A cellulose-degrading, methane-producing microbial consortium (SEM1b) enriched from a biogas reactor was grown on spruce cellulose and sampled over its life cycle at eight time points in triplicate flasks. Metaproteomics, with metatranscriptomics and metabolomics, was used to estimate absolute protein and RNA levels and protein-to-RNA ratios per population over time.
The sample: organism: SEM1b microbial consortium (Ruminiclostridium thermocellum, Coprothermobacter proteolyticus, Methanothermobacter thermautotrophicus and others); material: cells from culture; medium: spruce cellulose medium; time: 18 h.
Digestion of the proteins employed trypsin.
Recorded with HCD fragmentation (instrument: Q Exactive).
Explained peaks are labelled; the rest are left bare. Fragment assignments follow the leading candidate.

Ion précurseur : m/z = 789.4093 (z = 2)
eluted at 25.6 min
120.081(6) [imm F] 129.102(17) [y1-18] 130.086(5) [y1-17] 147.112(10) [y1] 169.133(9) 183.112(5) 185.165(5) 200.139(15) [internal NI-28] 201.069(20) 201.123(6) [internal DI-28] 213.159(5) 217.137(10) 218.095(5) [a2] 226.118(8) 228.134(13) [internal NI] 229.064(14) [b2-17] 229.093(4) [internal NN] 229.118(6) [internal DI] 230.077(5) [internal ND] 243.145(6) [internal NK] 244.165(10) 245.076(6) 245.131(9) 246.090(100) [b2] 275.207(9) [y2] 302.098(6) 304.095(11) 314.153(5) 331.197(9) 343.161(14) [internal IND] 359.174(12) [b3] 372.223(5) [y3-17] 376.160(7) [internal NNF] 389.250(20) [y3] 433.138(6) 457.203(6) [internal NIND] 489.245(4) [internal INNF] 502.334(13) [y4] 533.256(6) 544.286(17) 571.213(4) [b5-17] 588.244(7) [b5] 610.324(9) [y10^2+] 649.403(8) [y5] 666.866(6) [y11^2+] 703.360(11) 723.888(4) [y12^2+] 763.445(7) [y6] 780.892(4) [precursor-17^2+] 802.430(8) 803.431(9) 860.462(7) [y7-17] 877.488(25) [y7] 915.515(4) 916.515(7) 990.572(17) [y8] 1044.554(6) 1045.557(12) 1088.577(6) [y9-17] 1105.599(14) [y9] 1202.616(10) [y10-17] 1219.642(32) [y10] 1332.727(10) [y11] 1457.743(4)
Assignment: MNINDINNFLNKK [0.99]
Modifications: none; Chemical formula: C68H112N20O21S; Share of listed intensity explained: 69%; Protein match: Acetate kinase (ackA, O52594); Residues: 259-271; Order not fixed by the main ion series: none